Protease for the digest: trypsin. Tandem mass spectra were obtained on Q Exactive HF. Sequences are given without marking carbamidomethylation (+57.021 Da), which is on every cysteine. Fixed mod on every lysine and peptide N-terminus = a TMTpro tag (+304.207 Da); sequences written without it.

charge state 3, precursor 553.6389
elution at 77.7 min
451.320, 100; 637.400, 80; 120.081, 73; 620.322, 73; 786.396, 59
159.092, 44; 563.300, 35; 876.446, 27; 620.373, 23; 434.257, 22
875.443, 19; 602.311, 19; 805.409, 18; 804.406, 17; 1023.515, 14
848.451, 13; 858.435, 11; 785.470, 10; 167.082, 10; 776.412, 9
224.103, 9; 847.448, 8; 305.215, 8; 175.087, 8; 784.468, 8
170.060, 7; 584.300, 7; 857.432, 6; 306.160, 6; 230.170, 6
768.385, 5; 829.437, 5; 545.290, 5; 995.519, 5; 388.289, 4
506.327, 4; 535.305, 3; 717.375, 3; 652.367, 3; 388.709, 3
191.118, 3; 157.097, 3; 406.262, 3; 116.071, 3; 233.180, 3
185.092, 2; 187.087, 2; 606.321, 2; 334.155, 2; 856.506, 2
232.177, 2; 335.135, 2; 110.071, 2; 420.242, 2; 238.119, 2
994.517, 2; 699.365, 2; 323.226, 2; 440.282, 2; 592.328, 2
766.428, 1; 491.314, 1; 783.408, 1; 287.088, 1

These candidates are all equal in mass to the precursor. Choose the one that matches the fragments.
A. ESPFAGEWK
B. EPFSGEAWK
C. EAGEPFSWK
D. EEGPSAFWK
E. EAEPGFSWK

Final answer: D, EEGPSAFWK. Number of matched b and y ions: 4 for A, 3 for B, 3 for C, 9 for D and 3 for E.

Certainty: 0.99
Fragment ions:
451.32  y1
637.40  y2
120.08  immonium F
620.32  b3
786.40  b5-H2O
159.09  immonium W
563.30  b2
620.37  y2-NH3
434.26  b1
875.44  b6
602.31  b3-H2O
804.41  b5
167.08  internal PS-H2O
776.41  a5
847.45  a6
305.22  intact tag
784.47  y3
857.43  b6-H2O
306.16  internal FW-CO
545.29  b2-H2O
535.31  a2
717.38  b4
157.10  internal PS-CO
406.26  a1
185.09  internal PS
334.16  internal FW
699.37  b4-H2O
592.33  a3